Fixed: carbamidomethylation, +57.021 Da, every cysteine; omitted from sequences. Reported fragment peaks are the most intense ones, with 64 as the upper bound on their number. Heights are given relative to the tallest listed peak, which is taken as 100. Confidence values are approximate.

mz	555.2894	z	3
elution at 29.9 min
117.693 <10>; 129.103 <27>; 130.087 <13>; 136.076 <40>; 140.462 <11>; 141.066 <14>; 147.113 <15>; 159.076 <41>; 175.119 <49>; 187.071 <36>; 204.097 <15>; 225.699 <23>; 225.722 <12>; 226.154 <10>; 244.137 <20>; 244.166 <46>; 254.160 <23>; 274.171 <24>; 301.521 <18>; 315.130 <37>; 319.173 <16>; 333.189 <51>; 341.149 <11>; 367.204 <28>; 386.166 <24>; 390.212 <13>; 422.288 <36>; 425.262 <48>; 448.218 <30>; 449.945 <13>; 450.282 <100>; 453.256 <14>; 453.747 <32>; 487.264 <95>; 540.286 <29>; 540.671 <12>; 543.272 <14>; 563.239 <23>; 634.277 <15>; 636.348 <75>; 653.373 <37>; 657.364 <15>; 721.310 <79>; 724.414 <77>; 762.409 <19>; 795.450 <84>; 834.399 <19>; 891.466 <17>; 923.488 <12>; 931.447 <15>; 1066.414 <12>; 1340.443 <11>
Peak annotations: 175.119 = y1 | 333.189 = y3 | 448.218 = y4 | 563.239 = y5 | 634.277 = y6 | 721.310 = y7 | 834.399 = y8 | 931.447 = y9 | 187.071 = b2 | 636.348 = b6 | 367.204 = b7(2+) | 159.076 = a2 | 450.282 = int. PRPV
Interpretation: ADPRPVPPISADDTGR (prob. 0.90)
Modified residues: none
Calculated monoisotopic mass: 1662.8325 Da
Matched intensity: 36%
Backbone bonds with an ion: 10 of 15
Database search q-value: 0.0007

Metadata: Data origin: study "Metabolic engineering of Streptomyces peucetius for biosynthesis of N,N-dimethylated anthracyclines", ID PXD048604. The sample derives from Streptomyces peucetius subsp. caesius. Digested with trypsin. The peptide ions were fragmented by HCD; the mass spectrometer was Q Exactive HF.